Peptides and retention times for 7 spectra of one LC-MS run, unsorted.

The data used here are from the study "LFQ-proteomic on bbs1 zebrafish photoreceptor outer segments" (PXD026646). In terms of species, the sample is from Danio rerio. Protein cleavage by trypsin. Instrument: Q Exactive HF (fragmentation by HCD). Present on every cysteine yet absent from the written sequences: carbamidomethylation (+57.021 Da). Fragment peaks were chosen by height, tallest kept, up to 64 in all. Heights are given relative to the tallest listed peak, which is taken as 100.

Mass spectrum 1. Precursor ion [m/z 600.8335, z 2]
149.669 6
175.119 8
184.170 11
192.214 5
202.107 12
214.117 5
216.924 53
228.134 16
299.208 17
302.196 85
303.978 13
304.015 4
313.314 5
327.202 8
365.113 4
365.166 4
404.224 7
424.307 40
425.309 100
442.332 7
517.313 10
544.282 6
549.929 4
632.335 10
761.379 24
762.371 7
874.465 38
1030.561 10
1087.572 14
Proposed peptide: IGGVLEDLQTR, very strong, 99%
Matched peaks: 175.119 -> y1 | 214.117 -> int(GGV) | 228.134 -> b3 | 299.208 -> a4 | 327.202 -> b4 | 404.224 -> y3 | 517.313 -> y4 | 544.282 -> y10++ | 632.335 -> y5 | 761.379 -> y6 | 874.465 -> y7 | 1030.561 -> y9 | 1087.572 -> y10
Elution time: 63.7 minutes

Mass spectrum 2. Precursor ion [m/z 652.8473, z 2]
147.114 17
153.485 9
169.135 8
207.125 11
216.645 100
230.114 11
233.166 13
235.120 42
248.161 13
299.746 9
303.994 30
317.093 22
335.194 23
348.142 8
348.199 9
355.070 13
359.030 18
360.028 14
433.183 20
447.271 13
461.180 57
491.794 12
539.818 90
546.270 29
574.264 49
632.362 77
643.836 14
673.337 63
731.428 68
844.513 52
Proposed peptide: [-17.0265]-QDPHIVPSISTK, very strong, 99%
Matched peaks: 147.114 -> y1 | 207.125 -> int(PH-CO) | 235.120 -> int(PH) | 248.161 -> y2 | 335.194 -> y3 | 433.183 -> a4 | 447.271 -> int(PHIV) | 461.180 -> b4 | 539.818 -> y10++ | 546.270 -> a5 | 574.264 -> b5 | 632.362 -> y6 | 643.836 -> parent-H2O++ | 673.337 -> b6 | 731.428 -> y7 | 844.513 -> y8
Elution time: 55.8 minutes

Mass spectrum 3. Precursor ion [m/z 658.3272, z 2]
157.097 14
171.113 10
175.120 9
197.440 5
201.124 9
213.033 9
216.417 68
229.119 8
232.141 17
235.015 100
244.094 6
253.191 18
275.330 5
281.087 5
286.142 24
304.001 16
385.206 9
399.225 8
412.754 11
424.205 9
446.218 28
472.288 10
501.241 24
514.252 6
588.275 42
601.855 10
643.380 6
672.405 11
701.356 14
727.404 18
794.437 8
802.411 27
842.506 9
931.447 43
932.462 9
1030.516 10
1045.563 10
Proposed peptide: GVEVETISPGDGR, very strong, 99%
Matched peaks: 157.097 -> b2 | 175.120 -> y1 | 232.141 -> y2 | 286.142 -> b3 | 385.206 -> b4 | 399.225 -> int(TISP) | 501.241 -> y5 | 514.252 -> b5 | 588.275 -> y6 | 701.356 -> y7 | 802.411 -> y8 | 931.447 -> y9 | 1030.516 -> y10
Elution time: 39.4 minutes

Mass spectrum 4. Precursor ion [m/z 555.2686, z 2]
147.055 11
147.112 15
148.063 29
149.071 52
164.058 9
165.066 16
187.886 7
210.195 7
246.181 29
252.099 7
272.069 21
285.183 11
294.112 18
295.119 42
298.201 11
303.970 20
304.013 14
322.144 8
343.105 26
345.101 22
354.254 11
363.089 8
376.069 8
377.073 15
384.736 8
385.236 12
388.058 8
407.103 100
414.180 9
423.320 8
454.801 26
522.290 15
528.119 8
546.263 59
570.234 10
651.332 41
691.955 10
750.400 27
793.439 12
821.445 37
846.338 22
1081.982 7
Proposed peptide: QCAVEFEVK, very strong, 99%
Matched peaks: 147.112 -> y1 | 246.181 -> y2 | 272.069 -> b2-NH3 | 343.105 -> b3-NH3 | 522.290 -> y4 | 546.263 -> parent-H2O++ | 570.234 -> b5-H2O | 651.332 -> y5 | 750.400 -> y6 | 846.338 -> b7-H2O
Elution time: 46.0 minutes

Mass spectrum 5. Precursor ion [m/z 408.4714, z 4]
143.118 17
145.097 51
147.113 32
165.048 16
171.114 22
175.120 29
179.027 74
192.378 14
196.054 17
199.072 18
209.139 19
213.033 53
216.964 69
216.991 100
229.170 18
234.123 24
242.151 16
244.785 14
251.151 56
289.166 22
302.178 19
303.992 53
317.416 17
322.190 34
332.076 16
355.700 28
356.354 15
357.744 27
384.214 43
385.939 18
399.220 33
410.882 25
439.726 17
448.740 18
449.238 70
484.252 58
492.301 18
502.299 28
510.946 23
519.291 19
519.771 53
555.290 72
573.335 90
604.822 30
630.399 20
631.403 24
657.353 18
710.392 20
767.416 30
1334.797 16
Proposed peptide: TALHVAAAEGHAEVVR, very strong, 99%
Matched peaks: 145.097 -> a2 | 175.120 -> y1 | 242.151 -> int(VAA) | 322.190 -> int(ALH) | 355.700 -> y6++ | 384.214 -> y7++ | 439.726 -> y8-H2O++ | 449.238 -> y13+++ | 484.252 -> y9++ | 502.299 -> y4 | 519.771 -> y10++ | 555.290 -> y11++ | 573.335 -> y5 | 604.822 -> y12++ | 710.392 -> y6 | 767.416 -> y7
Elution time: 33.2 minutes

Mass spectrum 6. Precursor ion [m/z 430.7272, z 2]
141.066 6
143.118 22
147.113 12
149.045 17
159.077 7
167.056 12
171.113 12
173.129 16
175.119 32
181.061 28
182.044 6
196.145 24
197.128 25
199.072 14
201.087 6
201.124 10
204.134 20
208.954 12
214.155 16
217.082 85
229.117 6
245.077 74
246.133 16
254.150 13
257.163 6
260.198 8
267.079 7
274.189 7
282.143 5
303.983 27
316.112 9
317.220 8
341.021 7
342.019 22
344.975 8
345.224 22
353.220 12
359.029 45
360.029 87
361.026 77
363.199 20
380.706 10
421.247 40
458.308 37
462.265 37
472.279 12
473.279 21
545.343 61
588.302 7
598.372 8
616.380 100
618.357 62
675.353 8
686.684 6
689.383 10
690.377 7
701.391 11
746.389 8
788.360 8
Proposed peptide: DEASLAVR, very strong, 99%
Matched peaks: 175.119 -> y1 | 217.082 -> a2 | 245.077 -> b2 | 257.163 -> y2-NH3 | 274.189 -> y2 | 316.112 -> b3 | 345.224 -> y3 | 458.308 -> y4 | 545.343 -> y5 | 598.372 -> y6-H2O | 616.380 -> y6
Elution time: 28.6 minutes

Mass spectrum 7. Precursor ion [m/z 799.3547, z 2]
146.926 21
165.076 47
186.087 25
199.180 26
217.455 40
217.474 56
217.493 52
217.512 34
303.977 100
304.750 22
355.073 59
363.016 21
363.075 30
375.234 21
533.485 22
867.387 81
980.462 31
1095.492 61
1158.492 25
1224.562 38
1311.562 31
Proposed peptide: ANTSEDIDFDDLSR, very strong, 99%
Matched peaks: 186.087 -> b2 | 375.234 -> y3 | 867.387 -> y7 | 980.462 -> y8 | 1095.492 -> y9 | 1224.562 -> y10 | 1311.562 -> y11
Elution time: 61.0 minutes